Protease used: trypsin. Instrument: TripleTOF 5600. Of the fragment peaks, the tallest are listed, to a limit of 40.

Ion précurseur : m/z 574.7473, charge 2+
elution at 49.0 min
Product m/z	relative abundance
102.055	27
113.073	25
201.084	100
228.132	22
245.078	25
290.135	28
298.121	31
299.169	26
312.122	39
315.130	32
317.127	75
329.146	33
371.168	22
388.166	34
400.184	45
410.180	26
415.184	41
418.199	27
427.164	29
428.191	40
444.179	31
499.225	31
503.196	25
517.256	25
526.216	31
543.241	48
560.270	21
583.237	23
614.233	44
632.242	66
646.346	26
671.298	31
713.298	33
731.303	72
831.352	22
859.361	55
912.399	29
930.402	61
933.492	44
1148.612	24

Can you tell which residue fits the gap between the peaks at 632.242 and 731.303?
Gap of 99.061 observed, consistent with residue mass 99.068 for valine (V).

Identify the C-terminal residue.
Alanine, A.

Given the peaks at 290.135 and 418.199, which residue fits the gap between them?
A gap of 128.064 fits glutamine (Q), residue mass 128.059.

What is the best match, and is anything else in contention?
GMQADEVQAEA
Reliability: firm

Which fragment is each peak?
y(3) (290.135), y(4) (418.199), y(5) (517.256), b(3) (317.127), b(4) (388.166), b(5) (503.196), b(6) (632.242), b(7) (731.303), b(8) (859.361), b(9) (930.402), y(2)-18 (201.084), y(4)-18 (400.184), b(6)-18 (614.233), b(7)-18 (713.298), b(9)-18 (912.399), int(DE) (245.078), int(VQA) (299.169), int(QAD) (315.130), int(QAE) (329.146), int(ADEV) (415.184), immonium E (102.055)

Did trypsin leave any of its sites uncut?
Missed sites: 0.

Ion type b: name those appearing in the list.
b3, b4, b5, b6, b7, b8 and b9.

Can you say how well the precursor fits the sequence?
Calculated m/z 574.7481 implies an error of -1.3 ppm.